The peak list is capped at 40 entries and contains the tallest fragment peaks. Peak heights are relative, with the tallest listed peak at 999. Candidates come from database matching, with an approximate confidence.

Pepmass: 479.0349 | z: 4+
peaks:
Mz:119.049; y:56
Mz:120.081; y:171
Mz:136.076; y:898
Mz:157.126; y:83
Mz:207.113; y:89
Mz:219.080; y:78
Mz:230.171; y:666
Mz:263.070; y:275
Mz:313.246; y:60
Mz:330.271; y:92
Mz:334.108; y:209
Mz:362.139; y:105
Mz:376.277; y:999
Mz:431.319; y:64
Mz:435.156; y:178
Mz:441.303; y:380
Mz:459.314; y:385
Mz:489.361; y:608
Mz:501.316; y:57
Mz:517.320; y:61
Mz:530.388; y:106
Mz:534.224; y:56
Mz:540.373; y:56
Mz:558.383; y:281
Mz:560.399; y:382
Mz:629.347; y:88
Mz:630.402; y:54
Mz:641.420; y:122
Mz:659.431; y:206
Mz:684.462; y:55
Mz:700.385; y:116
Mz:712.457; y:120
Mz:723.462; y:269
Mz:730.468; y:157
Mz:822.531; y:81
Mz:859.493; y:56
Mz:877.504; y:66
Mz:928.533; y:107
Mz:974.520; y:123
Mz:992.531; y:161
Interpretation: K[+229.1629]TVTAM[+15.9949]DVVYALK[+229.1629]
How sure: secure
Modifications: a TMT 6/10/11-plex tag on K1, oxidation on M6 and a TMT 6/10/11-plex tag on K13 | Calculated mass: 1912.1109 Da | Backbone bonds with an ion: 11 of 12 | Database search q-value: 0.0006 | Order taken from the database: K1-T2
Matched peaks:
- y(1), 376.277
- y(2), 489.361
- y(3), 560.399
- y(4), 723.462
- y(5), 822.531
- b(2), 459.314
- b(3), 558.383
- b(4), 659.431
- b(5), 730.468
- b(6), 877.504
- b(7), 992.531
- b(2)-18, 441.303
- b(3)-18, 540.373
- b(4)-18, 641.420
- b(5)-18, 712.457
- b(6)-18, 859.493
- b(7)-64, 928.533
- b(7)-18, 974.520
- a(1), 330.271
- a(2), 431.319
- a(3), 530.388
- internal AM[+15.9949], 219.080
- internal M[+15.9949]D, 263.070
- internal AM[+15.9949]D, 334.108
- internal M[+15.9949]DV, 362.139
- internal TAM[+15.9949]D, 435.156
- imm Y, 136.076
- intact tag, 230.171

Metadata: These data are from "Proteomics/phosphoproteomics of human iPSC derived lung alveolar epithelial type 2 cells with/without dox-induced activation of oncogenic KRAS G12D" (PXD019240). The sample material stems from Homo sapiens. Experimental condition: strain: iPSC line with NKX2-1 GFP and SFTPC tdTomato reporters; material: iPSC-derived alveolar epithelial type 2 cells; genotype: doxycycline-inducible KRAS G12D in AAVS1; extract: whole proteome; tmt mix: doxycycline vs vehicle. The protease used was trypsin. For these measurements the instrument was Q Exactive HF-X. The peak lists were processed by MaxQuant, which moves fragments of known charge to their 1+ m/z.